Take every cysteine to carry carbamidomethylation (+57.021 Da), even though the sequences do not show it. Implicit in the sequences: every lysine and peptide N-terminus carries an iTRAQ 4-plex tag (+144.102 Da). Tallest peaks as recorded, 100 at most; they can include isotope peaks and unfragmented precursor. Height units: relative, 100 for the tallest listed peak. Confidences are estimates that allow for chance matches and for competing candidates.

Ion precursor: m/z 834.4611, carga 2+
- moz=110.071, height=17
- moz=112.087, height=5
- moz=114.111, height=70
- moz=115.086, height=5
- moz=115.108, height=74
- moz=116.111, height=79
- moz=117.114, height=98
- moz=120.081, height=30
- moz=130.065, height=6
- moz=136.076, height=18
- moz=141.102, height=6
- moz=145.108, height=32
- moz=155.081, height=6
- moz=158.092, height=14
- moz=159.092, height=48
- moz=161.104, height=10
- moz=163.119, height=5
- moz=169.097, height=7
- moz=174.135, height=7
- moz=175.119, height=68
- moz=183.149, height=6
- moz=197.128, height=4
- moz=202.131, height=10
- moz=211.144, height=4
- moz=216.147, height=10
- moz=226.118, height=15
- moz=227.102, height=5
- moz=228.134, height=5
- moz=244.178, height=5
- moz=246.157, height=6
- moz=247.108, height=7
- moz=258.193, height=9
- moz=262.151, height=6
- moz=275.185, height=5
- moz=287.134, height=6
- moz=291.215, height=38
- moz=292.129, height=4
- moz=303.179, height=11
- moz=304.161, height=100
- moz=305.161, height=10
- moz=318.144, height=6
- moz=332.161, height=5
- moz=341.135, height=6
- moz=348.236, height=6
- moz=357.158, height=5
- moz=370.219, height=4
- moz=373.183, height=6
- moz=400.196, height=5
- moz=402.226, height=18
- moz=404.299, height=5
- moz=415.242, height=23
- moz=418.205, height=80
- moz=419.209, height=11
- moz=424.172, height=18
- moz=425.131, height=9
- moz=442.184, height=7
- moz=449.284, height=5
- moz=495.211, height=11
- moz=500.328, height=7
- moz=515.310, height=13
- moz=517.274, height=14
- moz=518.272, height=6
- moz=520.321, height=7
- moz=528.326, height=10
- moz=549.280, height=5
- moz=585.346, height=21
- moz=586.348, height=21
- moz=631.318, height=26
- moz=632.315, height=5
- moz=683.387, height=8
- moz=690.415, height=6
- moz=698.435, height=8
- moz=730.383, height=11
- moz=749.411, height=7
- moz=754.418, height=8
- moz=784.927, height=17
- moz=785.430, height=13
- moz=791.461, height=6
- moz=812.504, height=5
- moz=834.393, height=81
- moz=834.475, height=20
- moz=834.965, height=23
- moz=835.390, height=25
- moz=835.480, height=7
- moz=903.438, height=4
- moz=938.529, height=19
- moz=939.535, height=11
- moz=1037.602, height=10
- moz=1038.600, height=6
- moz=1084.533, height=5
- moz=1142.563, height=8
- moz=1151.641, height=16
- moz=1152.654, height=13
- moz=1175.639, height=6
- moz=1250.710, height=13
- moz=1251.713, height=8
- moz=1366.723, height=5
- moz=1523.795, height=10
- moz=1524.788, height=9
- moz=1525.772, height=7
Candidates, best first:
* GTDVNVFTTILTSR	99%
Elemental formula: C70[13C]3H122N19[15N]O24
Explained intensity: 47%
Cleavages seen: 10 of 13
Protein match: Annexin A1 (Anxa1, P10107)
Protein positions: 215-228
Taxon: Mus musculus
Observed mass: 1666.908 Da
Annotation: tag reporter (117.11) | b3 (418.21) | tag reporter (116.11) | tag reporter (115.11) | tag reporter (114.11) | y1 (175.12) | tag ion (145.11) | immonium F (120.08) | b5 (631.32) | y8 (938.53) | y10 (1151.64) | y1-NH3 (158.09) | b4 (517.27) | y11 (1250.71) | y10 M+1 (1152.65) | b6 (730.38) | b3 M+1 (419.21) | y8 M+1 (939.54) | b2 (303.18) | b1 (202.13) | y9 (1037.60) | y11 M+1 (1251.71) | a1 (174.14) | y6 (690.42) | y7 (791.46) | y2 (262.15) | y9 M+1 (1038.60) | immonium R-NH3 (112.09) | a2 (275.19) | b3-H2O (400.20)

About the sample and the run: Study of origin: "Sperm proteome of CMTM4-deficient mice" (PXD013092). Taxonomy: Mus musculus. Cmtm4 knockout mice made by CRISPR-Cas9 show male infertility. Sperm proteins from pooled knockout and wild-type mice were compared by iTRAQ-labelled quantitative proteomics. Recorded for this sample: material: sperm; itraq mix: Cmtm4 knockout and wild type. The digesting enzyme was trypsin. Instrument of acquisition: Q Exactive.